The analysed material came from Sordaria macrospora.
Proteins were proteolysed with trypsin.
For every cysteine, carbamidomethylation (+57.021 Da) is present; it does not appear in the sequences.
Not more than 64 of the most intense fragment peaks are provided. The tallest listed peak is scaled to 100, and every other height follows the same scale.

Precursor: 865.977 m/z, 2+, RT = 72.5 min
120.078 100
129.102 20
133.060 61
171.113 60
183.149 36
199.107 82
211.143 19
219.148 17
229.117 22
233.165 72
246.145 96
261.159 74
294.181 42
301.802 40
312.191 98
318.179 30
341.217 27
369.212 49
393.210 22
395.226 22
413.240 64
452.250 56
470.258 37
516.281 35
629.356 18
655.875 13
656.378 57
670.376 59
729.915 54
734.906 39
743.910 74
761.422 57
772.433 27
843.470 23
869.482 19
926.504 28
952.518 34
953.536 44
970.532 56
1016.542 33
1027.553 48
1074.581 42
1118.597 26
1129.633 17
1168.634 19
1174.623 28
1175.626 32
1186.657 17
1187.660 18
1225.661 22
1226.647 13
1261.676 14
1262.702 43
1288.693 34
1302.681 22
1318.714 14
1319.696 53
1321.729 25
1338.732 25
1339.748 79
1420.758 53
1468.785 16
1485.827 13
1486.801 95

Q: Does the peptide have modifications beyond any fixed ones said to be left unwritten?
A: The answer is no.

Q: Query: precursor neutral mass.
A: 1729.939 Da, obtained as 2 × (m/z − 1.00728).

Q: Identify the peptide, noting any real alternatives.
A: {"TPITGPFKQPTGLFIN": "99%"}

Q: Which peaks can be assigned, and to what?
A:
| m/z | ion |
|---|---|
| 133.060 | y1 |
| 171.113 | a2 |
| 199.107 | b2 |
| 229.117 | y2-NH3 |
| 246.145 | y2 |
| 294.181 | b3-H2O |
| 312.191 | b3 |
| 318.179 | GLF internal |
| 369.212 | PITG internal |
| 393.210 | y3 |
| 395.226 | b4-H2O |
| 413.240 | b4 |
| 452.250 | b5-H2O |
| 470.258 | b5 |
| 516.281 | PTGLF internal |
| 734.906 | b14-NH3(2+) |
| 761.422 | y7 |
| 952.518 | b9-H2O |
| 970.532 | b9 |
| 1168.634 | b11 |
| 1225.661 | b12 |
| 1261.676 | y11 |
| 1318.714 | y12 |
| 1321.729 | b13-NH3 |
| 1338.732 | b13 |
| 1468.785 | b14-NH3 |
| 1485.827 | b14 |

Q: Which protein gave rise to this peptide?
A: Aldehyde dehydrogenase (SMACR_08869, A0A8S8ZEQ2), residues 11 to 26.

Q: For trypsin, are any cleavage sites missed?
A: Total missed: 1 (after K8).

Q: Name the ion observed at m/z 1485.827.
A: The ion b14 gives the peak at m/z 1485.827; it corresponds to the first 14 residues (TPITGPFKQPTGLF), charge 1+.